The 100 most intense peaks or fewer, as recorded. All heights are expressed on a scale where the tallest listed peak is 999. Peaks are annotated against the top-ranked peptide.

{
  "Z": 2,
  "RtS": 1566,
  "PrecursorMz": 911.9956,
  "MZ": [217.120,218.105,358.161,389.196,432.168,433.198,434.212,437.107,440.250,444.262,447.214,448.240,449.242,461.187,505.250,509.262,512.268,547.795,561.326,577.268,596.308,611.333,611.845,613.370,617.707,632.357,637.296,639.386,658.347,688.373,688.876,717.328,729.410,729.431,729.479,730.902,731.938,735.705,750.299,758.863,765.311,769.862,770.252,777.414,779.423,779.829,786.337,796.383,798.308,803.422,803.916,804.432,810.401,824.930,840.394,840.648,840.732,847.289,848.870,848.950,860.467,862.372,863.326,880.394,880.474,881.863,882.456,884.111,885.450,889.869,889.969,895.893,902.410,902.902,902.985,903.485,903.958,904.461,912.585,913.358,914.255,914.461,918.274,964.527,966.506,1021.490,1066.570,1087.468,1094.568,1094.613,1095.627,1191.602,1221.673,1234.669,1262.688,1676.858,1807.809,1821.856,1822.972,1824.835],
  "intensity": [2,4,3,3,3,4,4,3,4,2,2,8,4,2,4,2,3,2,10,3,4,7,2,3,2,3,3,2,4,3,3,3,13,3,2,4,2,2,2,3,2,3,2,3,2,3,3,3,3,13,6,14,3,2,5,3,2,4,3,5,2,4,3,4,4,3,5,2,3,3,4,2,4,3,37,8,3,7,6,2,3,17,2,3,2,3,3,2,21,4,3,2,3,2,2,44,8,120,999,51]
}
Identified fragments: y4 = 448.240, y5 +L = 561.326, y6 +A = 632.357, y7 +P = 729.410, y14(2+) = 777.414, b8 = 860.467, b10 +PH = 1094.568, b10(2+) = 547.795, b11(2+) +P = 596.308, b12 +A = 1262.688, b13(2+) +L = 688.373, b15(2+) +TE = 803.422, b16 +A = 1676.858, a12 = 1234.669, precursor-H2O(2+) = 902.985, precursor = 1822.972, y4 iso1 = 449.242, b13(2+) iso1 = 688.876, b15(2+) iso1 = 803.916, precursor-H2O(2+) iso1 = 903.485
Proposed peptide: GLVFADRTPHPALTEAK [60%]; alternatively something else [40%]
Precursor neutral mass: 1821.977 Da

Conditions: Species in the dataset: Saccharomyces cerevisiae and Escherichia coli str. K-12 substr. W3110. Sample details: extract: newly synthesised protein eluate (amino acid-blocked streptavidin beads). The enzyme used for digestion was trypsin. The measurements were made on Bruker Daltonics timsTOF series.